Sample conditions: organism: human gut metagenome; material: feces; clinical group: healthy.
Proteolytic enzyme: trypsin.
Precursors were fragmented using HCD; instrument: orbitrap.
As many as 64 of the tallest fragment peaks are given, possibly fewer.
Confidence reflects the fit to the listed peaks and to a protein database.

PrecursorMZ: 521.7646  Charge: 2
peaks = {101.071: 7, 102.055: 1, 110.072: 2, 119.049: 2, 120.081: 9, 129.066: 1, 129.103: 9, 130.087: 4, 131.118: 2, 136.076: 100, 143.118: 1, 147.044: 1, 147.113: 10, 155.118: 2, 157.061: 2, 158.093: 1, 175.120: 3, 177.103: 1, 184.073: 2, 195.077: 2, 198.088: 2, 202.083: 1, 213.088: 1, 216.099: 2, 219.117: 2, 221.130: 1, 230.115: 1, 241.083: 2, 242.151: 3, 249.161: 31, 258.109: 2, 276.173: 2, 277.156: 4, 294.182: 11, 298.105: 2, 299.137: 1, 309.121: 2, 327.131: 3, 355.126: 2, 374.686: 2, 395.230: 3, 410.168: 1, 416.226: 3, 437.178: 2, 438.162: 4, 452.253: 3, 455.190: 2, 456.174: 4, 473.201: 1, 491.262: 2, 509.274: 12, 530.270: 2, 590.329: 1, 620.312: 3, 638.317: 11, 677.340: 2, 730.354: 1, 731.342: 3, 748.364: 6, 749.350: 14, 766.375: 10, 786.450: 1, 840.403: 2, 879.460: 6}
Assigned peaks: 147.113 -> y(1) +K, 294.182 -> y(2) +F, 395.230 -> y(3) +T, 452.253 -> y(4) +G, 509.274 -> y(5) +G, 638.317 -> y(6) +E, 766.375 -> y(7) +Q, 879.460 -> y(8) +L, 277.156 -> b(2) +YL, 749.350 -> b(7), 129.103 -> y(1)-H2O, 130.087 -> y(1)-NH3, 276.173 -> y(2)-H2O, 491.262 -> y(5)-H2O, 620.312 -> y(6)-H2O, 748.364 -> y(7)-H2O, 374.686 -> y(7)-H2O++, 731.342 -> b(7)-H2O, 249.161 -> a(2), 198.088 -> GGT-H2O internal, 216.099 -> GGT internal, 230.115 -> QE-CO internal, 242.151 -> LQ internal, 258.109 -> QE internal, 101.071 -> imm(Q), 102.055 -> imm(E), 120.081 -> imm(F), 136.076 -> imm(Y)
Best match: YLQEGGTFK - high, 99%
Theoretical neutral mass: 1041.5131 Da
Precursor error: +1.5 ppm
Explained intensity: 81%
Cleavages seen: 8 of 8